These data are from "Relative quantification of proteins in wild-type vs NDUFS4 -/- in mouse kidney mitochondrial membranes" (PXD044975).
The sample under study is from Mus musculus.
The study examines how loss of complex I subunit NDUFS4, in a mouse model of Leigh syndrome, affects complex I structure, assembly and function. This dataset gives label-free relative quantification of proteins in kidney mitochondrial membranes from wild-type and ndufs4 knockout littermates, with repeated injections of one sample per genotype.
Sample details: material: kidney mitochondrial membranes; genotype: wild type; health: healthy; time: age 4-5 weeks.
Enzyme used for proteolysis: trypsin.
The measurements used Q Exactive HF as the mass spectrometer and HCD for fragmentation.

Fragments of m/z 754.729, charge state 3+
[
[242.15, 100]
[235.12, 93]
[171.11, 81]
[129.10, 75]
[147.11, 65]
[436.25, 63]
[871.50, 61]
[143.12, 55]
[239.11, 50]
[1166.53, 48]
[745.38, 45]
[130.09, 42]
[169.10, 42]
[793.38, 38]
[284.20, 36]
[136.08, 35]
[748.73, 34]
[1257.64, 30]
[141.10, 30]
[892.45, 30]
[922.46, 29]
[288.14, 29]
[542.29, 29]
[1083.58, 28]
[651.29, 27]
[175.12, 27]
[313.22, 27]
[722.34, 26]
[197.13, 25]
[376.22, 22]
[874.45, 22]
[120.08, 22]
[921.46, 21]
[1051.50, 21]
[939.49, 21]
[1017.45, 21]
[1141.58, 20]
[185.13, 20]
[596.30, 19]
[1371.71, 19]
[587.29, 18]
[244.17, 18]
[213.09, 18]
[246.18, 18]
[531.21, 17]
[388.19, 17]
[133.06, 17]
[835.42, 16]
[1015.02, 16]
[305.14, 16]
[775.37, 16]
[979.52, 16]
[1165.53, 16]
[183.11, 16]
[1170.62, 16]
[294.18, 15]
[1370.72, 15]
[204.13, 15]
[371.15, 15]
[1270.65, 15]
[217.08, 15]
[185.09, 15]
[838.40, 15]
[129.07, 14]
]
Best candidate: HPAVSETAVISSPDPSRGEVVK (highly likely, 90%)
Backbone bonds with an ion: 10 of 21; Protein match: Acyl-coenzyme A synthetase ACSM2, mitochondrial (Acsm2, Q8K0L3); Residues: 486-507; Protein's organism: Mus musculus; Observed mass: 2261.165 Da; Specificity: one end was not made by the enzyme; Stretches of unproven order: H1-P2, A3-T7, P13-D14, P15-V20
What each peak is:
[
[242.15, 100] (unassigned)
[235.12, 93] (b2+)
[171.11, 81] (unassigned)
[129.10, 75] (y1-H2O+)
[147.11, 65] (y1+)
[436.25, 63] (y8++)
[871.50, 61] (y8+)
[143.12, 55] (unassigned)
[239.11, 50] (unassigned)
[1166.53, 48] (unassigned)
[745.38, 45] (unassigned)
[130.09, 42] (y1-NH3+)
[169.10, 42] (unassigned)
[793.38, 38] (b8+)
[284.20, 36] (int AVI)
[136.08, 35] (unassigned)
[748.73, 34] (prec-H2O+++)
[1257.64, 30] (y12+)
[141.10, 30] (unassigned)
[892.45, 30] (b9+)
[922.46, 29] (unassigned)
[288.14, 29] (b3-H2O+)
[542.29, 29] (y10++)
[1083.58, 28] (y10+)
[651.29, 27] (unassigned)
[175.12, 27] (unassigned)
[313.22, 27] (unassigned)
[722.34, 26] (b7+)
[197.13, 25] (unassigned)
[376.22, 22] (unassigned)
[874.45, 22] (b9-H2O+)
[120.08, 22] (unassigned)
[921.46, 21] (unassigned)
[1051.50, 21] (unassigned)
[939.49, 21] (unassigned)
[1017.45, 21] (unassigned)
[1141.58, 20] (unassigned)
[185.13, 20] (unassigned)
[596.30, 19] (unassigned)
[1371.71, 19] (unassigned)
[587.29, 18] (unassigned)
[244.17, 18] (unassigned)
[213.09, 18] (unassigned)
[246.18, 18] (y2+)
[531.21, 17] (unassigned)
[388.19, 17] (b8-H2O++)
[133.06, 17] (unassigned)
[835.42, 16] (unassigned)
[1015.02, 16] (unassigned)
[305.14, 16] (unassigned)
[775.37, 16] (b8-H2O+)
[979.52, 16] (unassigned)
[1165.53, 16] (unassigned)
[183.11, 16] (unassigned)
[1170.62, 16] (y11+)
[294.18, 15] (unassigned)
[1370.72, 15] (y13+)
[204.13, 15] (unassigned)
[371.15, 15] (unassigned)
[1270.65, 15] (unassigned)
[217.08, 15] (unassigned)
[185.09, 15] (unassigned)
[838.40, 15] (unassigned)
[129.07, 14] (unassigned)
]